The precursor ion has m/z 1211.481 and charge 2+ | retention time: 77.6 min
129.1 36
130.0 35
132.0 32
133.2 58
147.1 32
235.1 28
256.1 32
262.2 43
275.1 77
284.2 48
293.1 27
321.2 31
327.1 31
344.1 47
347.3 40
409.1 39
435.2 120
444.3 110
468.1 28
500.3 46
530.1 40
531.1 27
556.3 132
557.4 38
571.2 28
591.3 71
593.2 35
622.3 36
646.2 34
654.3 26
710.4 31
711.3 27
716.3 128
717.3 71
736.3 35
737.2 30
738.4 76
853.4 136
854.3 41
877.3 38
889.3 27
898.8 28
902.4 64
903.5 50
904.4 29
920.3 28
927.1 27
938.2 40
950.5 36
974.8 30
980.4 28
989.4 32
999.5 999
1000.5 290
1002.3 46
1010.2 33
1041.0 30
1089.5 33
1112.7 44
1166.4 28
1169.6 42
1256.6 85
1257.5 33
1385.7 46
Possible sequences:
1) NC(cam)C(cam)WDDSVESGIPWC(cam)FFDK: secure
Modified residues: carbamidomethylation on C2, carbamidomethylation on C3 and carbamidomethylation on C15
Molecular formula: C106H144N26O34S3
Intensity explained: 60%
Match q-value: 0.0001
Organism: Exaiptasia diaphana
Measured neutral mass: 2420.947 Da
Order taken from the database: N1-C2, W4-D5, D6-S7
Fragment ions:
129.1: y1-H2O+
147.1: y1+
262.2: y2+
275.1: b2+
409.1: y3+
435.2: b3+
556.3: y4+
557.4: y4+ isotope
593.2: a4+
716.3: y5+
717.3: y5+ isotope
736.3: b5+
902.4: y6+
920.3: b7-H2O+
938.2: b7+
999.5: y7+
1000.5: y7+ isotope
1112.7: y8+
1166.4: b9+
1169.6: y9+
1256.6: y10+
1257.5: y10+ isotope
1385.7: y11+

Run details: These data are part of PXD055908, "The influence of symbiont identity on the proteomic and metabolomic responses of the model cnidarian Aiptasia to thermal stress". Sample organism: Exaiptasia diaphana. Recorded for this sample: material: host tissue fraction (symbionts removed). Protein cleavage by trypsin. The peptide ions were fragmented by HCD; the mass spectrometer was Orbitrap Fusion Lumos. Fragments were measured at unit resolution, so match them within 0.5 m/z.